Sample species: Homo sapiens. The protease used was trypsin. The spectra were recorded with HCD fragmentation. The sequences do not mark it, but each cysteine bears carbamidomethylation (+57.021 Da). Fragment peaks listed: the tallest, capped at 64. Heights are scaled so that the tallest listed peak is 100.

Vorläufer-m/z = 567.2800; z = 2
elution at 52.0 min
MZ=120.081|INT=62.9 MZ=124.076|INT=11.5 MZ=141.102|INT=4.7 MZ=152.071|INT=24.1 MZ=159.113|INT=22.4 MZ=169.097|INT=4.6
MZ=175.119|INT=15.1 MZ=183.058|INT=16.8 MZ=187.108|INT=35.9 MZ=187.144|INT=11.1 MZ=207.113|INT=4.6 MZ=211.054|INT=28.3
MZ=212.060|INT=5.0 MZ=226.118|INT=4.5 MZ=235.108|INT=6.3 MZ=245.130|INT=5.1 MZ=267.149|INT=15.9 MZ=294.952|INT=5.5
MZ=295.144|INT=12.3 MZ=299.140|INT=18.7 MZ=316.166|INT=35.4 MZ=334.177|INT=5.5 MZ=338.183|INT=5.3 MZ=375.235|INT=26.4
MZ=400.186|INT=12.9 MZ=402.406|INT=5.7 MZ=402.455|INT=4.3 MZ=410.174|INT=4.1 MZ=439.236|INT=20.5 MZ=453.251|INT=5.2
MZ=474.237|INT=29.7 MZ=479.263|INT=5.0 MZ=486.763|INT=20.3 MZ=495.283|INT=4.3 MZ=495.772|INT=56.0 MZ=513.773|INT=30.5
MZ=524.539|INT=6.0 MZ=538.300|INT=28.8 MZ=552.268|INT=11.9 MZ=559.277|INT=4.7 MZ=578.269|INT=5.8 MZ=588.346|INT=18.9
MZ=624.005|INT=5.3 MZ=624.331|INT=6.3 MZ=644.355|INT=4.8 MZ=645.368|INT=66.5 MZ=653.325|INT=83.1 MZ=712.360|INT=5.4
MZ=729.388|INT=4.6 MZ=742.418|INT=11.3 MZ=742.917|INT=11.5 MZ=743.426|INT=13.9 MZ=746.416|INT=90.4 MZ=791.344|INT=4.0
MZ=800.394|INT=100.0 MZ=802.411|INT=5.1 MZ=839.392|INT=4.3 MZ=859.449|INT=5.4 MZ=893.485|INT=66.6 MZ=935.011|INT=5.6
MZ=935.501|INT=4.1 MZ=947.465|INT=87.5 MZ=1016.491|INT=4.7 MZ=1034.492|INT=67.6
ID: VSFFDVTYR [highly likely, 90%]
PTMs: none; Theoretical neutral mass: 1132.5553 Da; Precursor mass error: -8.7 ppm; Intensity explained: 48%; Bonds covered: 7 of 8; Source protein: Nephrocystin-4 (NPHP4, O75161); Protein positions: 60-68; Stretches of unproven order: V6-T7
Peaks accounted for: y1 = 175.119; y2 = 338.183; y4 = 538.300; y5 = 653.325; y6 = 800.394; y7 = 947.465; y7++ = 474.237; y8 = 1034.492; b2 = 187.108; b3 = 334.177; y8-H2O = 1016.491; b2-H2O = 169.097; b3-H2O = 316.166; a2 = 159.113; SF-CO internal = 207.113; SF internal = 235.108; FF-CO internal = 267.149; FF internal = 295.144; FFD internal = 410.174; imm. F = 120.081